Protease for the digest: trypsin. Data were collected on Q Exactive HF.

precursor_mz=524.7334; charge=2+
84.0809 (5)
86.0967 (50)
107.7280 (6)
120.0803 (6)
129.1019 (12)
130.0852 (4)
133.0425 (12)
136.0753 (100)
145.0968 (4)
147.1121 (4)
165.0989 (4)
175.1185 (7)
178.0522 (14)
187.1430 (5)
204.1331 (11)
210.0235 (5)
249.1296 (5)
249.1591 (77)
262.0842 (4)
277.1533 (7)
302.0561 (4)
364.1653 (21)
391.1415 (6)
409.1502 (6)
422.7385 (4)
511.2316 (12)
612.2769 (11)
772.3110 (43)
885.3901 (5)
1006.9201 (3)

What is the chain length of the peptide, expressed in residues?
The peptide is 8 residues long.

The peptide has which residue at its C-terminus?
Lysine (K)

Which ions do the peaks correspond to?
147.11 (y1 +K), 204.13 (y2 +G), 364.17 (y3 +C(+57.02)), 511.23 (y4 +F), 612.28 (y5 +T), 772.31 (y6 +C(+57.02)), 885.39 (y7 +I), 277.15 (b2 +YI), 129.10 (y1-H2O), 130.09 (y1-NH3), 249.16 (a2), 262.08 (int C(+57.02)T), 391.14 (int C(+57.02)TF-H2O), 409.15 (int C(+57.02)TF), 84.08 (immonium K-NH3), 86.10 (immonium L/I), 120.08 (immonium F), 133.04 (immonium C(cam)), 136.08 (immonium Y)

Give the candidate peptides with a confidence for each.
* YIC(+57.02)TFC(+57.02)GK, 99%

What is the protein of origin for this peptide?
Ribosomal protein L37ae (ASPBRDRAFT_200346, A0A1L9U682), residues 37 to 44.

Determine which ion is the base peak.
Ion immonium Y is the peak at m/z 136.0753: the immonium ion of tyrosine.